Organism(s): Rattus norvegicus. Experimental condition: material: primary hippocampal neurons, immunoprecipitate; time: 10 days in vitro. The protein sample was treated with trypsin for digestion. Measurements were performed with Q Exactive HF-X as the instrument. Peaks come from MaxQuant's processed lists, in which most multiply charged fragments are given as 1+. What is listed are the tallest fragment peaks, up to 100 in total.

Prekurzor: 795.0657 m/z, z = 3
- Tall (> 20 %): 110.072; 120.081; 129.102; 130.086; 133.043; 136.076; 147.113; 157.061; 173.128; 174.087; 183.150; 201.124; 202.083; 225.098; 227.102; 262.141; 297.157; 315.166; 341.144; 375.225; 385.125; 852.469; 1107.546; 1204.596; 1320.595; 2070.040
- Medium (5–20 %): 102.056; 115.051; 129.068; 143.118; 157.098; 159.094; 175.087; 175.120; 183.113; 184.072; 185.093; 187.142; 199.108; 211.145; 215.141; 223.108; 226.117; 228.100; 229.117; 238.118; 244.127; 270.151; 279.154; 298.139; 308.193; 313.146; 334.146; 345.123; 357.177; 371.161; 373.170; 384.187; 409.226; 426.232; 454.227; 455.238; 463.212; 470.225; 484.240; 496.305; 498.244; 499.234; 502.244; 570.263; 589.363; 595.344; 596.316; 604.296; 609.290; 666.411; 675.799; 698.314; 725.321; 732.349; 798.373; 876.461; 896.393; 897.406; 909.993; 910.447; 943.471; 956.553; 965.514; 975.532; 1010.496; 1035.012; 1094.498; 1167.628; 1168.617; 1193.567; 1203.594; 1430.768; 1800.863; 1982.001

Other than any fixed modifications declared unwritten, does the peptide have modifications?
Yes, as follows: carbamidomethylation on C7.

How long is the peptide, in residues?
It contains 21 residues.

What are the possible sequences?
NSLSYDC(+57.02)IGRLEVGTETIIDK
Match confidence: confident

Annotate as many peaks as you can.
147.113: y1
262.141: y2
375.225: y3
589.363: y5
876.461: y8
975.532: y9
1430.768: y13
852.469: y15 2+
1982.001: y17
1035.012: y18 2+
202.083: b2
315.166: b3
129.102: y1-H2O
130.086: y1-NH3
244.127: y2-H2O
184.072: b2-H2O
297.157: b3-H2O
298.139: b3-NH3
384.187: b4-H2O
174.087: a2
102.056: imm E
133.043: imm C(cam)
136.076: imm Y